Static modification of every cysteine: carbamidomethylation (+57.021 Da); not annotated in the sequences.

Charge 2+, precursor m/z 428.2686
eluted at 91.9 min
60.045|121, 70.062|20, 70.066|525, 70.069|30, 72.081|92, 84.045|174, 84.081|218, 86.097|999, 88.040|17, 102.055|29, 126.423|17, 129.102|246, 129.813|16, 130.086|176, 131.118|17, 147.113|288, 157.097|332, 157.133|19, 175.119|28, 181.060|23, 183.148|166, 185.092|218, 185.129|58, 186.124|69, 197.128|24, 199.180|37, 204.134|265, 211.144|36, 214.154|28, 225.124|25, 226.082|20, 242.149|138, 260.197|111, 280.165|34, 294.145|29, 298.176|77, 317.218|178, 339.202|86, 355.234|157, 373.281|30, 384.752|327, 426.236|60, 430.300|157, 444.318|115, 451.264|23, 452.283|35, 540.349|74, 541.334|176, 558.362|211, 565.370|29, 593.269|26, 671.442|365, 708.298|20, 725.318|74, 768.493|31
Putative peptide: SPLQLLGK
Confidence in the match: secure
Other contenders: none
Mods: none; Chemical formula: C39H70N10O11; Precursor mass error: +0.1 ppm; Bond coverage: 7 of 7; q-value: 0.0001; Neutral mass: 854.523 Da
Fragment ions: 60.045 -> a1; 70.066 -> imm P; 84.045 -> imm Q-NH3; 84.081 -> imm K-NH3; 86.097 -> imm L/I; 129.102 -> y1-H2O; 130.086 -> y1-NH3; 147.113 -> y1; 157.097 -> a2; 183.148 -> int(PL-CO); 185.092 -> b2; 186.124 -> y2-H2O; 204.134 -> y2; 211.144 -> int(PL); 214.154 -> int(LQ-CO); 242.149 -> int(LQ); 280.165 -> b3-H2O; 298.176 -> b3; 317.218 -> y3; 339.202 -> int(PLQ); 355.234 -> int(LQL); 384.752 -> y7 2+; 426.236 -> b4; 430.300 -> y4; 452.283 -> int(PLQL); 541.334 -> y5-NH3; 558.362 -> y5; 565.370 -> int(PLQLL); 671.442 -> y6; 768.493 -> y7

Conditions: Proteins were subjected to digestion with trypsin. The instrument in this experiment was Q Exactive Plus.